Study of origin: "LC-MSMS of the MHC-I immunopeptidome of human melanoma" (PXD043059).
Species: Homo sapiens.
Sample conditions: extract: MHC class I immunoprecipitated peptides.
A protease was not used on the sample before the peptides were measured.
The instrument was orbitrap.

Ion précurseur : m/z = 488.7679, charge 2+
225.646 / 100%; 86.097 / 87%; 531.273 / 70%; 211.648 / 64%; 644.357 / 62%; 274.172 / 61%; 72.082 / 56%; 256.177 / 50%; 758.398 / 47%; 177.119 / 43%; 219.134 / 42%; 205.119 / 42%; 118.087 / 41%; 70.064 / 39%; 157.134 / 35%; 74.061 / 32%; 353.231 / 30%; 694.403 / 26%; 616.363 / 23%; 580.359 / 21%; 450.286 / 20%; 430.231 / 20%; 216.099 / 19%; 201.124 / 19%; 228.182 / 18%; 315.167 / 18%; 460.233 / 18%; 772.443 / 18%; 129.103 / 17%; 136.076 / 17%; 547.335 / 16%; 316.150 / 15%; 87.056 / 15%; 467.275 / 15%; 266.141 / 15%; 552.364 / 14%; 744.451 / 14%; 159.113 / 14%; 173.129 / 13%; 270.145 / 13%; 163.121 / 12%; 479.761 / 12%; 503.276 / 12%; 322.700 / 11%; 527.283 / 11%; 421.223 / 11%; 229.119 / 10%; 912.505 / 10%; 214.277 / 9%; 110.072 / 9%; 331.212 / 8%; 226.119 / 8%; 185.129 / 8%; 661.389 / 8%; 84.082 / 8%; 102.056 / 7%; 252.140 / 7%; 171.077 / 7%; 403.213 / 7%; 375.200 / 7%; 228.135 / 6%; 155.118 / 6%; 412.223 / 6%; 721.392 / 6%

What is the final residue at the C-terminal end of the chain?
It is valine (V).

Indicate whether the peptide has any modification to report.
Yes, this peptide carries oxidation on M3.

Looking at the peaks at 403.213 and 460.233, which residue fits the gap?
That is a gap of 57.020, so it matches glycine (G) (residue mass 57.021).

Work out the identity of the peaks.
y1 118.087, y2 219.134, b2 256.177, b3 403.213, b4 460.233, b5 531.273, b5++ 266.141, b6 644.357, b7 758.398, b8++ 430.231, y2-H2O 201.124, y3-H2O 315.167, y3-NH3 316.150, b5-CH4SO 467.275, b6-CH4SO 580.359, b7-CH4SO 694.403, b8-H2O++ 421.223, a2 228.182, a5 503.276, a6 616.363, precursor-H2O++ 479.761, int(AL-CO) 157.134, int(AL) 185.129, int(NT) 216.099, int(LN) 228.135, imm. V 72.082, imm. T 74.061, imm. L/I 86.097, imm. N 87.056

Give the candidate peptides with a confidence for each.
RVM(ox)GALNTV
Estimated probability: 0.99

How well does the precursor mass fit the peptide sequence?
theoretical_mz=488.7659; error=+4.2 ppm.

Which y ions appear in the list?
y1 and y2.

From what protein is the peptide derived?
Cytoglobin (CYGB, Q8WWM9), residues 84 to 92.

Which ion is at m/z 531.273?
The peak at m/z 531.273 comes from b5, that is, the first 5 residues (RVMGA), charge 1+.